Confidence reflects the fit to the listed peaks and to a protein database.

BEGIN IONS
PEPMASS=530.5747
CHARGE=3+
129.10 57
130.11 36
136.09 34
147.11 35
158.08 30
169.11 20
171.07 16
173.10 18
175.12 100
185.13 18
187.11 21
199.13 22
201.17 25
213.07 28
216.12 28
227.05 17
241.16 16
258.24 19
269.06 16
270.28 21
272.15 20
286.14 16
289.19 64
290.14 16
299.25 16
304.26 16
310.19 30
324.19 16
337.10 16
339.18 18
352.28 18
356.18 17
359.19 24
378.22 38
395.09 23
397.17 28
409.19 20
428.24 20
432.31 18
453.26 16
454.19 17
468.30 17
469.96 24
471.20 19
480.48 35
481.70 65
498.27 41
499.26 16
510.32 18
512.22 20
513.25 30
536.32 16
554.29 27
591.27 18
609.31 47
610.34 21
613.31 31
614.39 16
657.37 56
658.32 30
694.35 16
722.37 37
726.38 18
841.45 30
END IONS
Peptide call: SKT(ph)PTGPDLDTSYK
Confidence in the match: 85%
Close rivals: SKTPT(ph)GPDLDTSYK, 10%
Localization is not certain.
Modifications: phosphorylation on T3
Elemental formula: C65H105N16O28P
Theoretical neutral mass: 1588.7022 Da
Precursor mass error: +0.1 ppm
Measured neutral mass: 1588.702 Da
Residues whose order the peaks leave open: S1-K2, T3-G6, D10-S12
Fragment ions for the leading candidate: 129.10: y1-H2O | 722.37: b13++ | 147.11: y1 | 136.09: imm. Y | 613.31: y5 | 841.45: y7 | 310.19: y2 | 216.12: b2 | 397.17: y3 or b3 | 554.29: b6-H3PO4 | 469.96: y8++ | 726.38: y6 | 614.39: y5 13C | 299.25: b3-H3PO4

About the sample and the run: Species: Mus musculus. Mass spectrometer: Orbitrap Fusion Lumos. Fragment tolerance: 0.5 m/z.